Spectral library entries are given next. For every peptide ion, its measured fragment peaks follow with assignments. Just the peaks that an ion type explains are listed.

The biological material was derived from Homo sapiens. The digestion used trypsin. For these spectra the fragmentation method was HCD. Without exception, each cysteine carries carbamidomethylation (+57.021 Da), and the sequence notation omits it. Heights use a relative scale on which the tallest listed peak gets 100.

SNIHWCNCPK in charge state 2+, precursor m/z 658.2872
110.071 100 H immonium
129.102 28 y1-H2O
202.082 31 b2
244.166 21 y2
678.270 18 y5
864.347 31 y6
1001.398 16 y7
Confidence in the match: 99%

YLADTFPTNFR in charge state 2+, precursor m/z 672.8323
112.087 5 R-NH3 immonium
120.081 18 F immonium
136.076 100 Y immonium
157.134 3 LA-CO internal
175.119 27 y1
185.129 5 LA internal
217.083 3 DT internal
249.160 85 a2
270.108 4 ADT-H2O internal
277.155 28 b2
288.119 5 ADT internal
300.156 4 LAD internal
313.149 3 PTN internal
317.671 3 y5(2+)
537.274 3 y4
617.304 11 y5-NH3
634.337 77 y5
781.398 24 y6
882.447 42 y7
997.473 26 y8
1050.499 6 y9-H2O
1068.510 68 y9
1181.599 6 y10
Confidence in the match: 99%

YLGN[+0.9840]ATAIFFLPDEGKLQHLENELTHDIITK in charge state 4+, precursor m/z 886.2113
110.071 3 H immonium
120.081 36 F immonium
129.102 5 y1-H2O
136.076 100 Y immonium
147.113 4 y1
173.092 4 AT internal
213.086 3 PD internal
233.165 6 IF-CO internal
244.093 4 EN internal
248.161 7 y2
249.160 72 a2
261.160 7 IF internal
267.150 7 FF-CO internal
277.155 16 b2
286.140 4 LGN[+0.9840] internal
286.177 3 y5-H2O(2+)
295.144 9 FF internal
332.196 4 AIF internal
334.176 3 b3
342.130 3 PDE internal
345.140 3 GN[+0.9840]AT internal
361.244 4 y3
408.228 7 IFF internal
449.206 4 b4
474.328 7 y4
479.266 4 AIFF internal
527.245 5 PDEGK internal
589.356 5 y5
640.332 5 PDEGKL internal
674.316 3 b7-H2O
692.321 4 b7
726.415 6 y6
777.406 9 y20(3+)
787.399 3 b8-H2O
805.401 6 b8
827.463 6 y7
934.465 3 b9-H2O
940.546 4 y8
952.469 5 b9
995.037 6 y17(2+)
1059.559 9 y18(2+)
1099.557 3 b10
1115.567 2 b20(2+)
1117.076 3 y19(2+)
1132.560 3 b30(3+)
1156.605 5 y20-H2O(2+)
1157.099 8 y20-NH3(2+)
1165.607 56 y20(2+)
1183.638 5 y10
1213.635 4 y21-NH3(2+)
1222.151 11 y21(2+)
1287.182 3 y22-NH3(2+)
1295.686 11 y22(2+)
1312.671 7 y11
1360.719 3 y23-NH3(2+)
1369.225 16 y23(2+)
1425.769 10 y12
1562.817 6 y13
1690.865 2 y14
1691.862 3 y14 isotope
1803.967 3 y15
Confidence in the match: 98%